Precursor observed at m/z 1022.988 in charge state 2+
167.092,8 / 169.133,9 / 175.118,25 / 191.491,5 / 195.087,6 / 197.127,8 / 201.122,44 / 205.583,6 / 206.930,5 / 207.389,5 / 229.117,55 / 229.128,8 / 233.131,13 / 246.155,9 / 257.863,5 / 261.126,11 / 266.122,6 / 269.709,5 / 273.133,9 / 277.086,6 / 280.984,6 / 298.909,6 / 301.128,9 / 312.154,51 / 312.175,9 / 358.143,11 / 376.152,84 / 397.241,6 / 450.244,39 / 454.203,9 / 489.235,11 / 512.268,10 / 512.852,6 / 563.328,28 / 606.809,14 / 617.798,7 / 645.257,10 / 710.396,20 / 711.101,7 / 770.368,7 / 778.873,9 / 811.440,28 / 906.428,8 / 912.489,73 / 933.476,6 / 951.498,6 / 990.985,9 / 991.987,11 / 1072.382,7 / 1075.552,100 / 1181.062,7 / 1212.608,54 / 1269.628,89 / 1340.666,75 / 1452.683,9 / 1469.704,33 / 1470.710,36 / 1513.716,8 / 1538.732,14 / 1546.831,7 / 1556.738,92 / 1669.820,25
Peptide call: DLM(ox)ISEAGHYTTFLGFAR
Probability correct: 0.99
PTMs: oxidation on M3; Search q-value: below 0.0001; Measured neutral mass: 2043.961 Da; Residues the ladder does not order: D1-L2, G15-F16
Fragment ions: 175.118 = y1, 246.155 = y2, 450.244 = y4, 563.328 = y5, 710.396 = y6, 811.440 = y7, 912.489 = y8, 1075.552 = y9, 1212.608 = y10, 606.809 = y10^2, 1269.628 = y11, 1340.666 = y12, 1469.704 = y13, 1556.738 = y14, 778.873 = y14^2, 1669.820 = y15, 229.117 = b2, 376.152 = b3, 489.235 = b4, 229.128 = y2-NH3, 1452.683 = y13-NH3, 1538.732 = y14-H2O, 770.368 = y14-NH3^2, 312.154 = b3-CH4SO, 358.143 = b3-H2O, 512.268 = b5-CH4SO, 906.428 = b9-CH4SO, 201.122 = a2, 990.985 = prec-CH4SO^2, 167.092 = internal GH-CO, 195.087 = internal GH, 233.131 = internal LM(ox)-CO, 261.126 = internal LM(ox), 266.122 = internal AGH, 273.133 = internal HY-CO, 301.128 = internal HY, 1470.710 = y13+i

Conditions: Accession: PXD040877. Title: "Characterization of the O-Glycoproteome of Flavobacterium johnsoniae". Species: Flavobacterium johnsoniae UW101. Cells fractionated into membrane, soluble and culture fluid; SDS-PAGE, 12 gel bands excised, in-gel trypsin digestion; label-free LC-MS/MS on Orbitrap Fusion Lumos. Sample conditions: strain: UW101; material: soluble fraction; extract: SDS-PAGE gel bands, trypsin digest. The sample was digested using trypsin. The measurements were made on Orbitrap Fusion Lumos.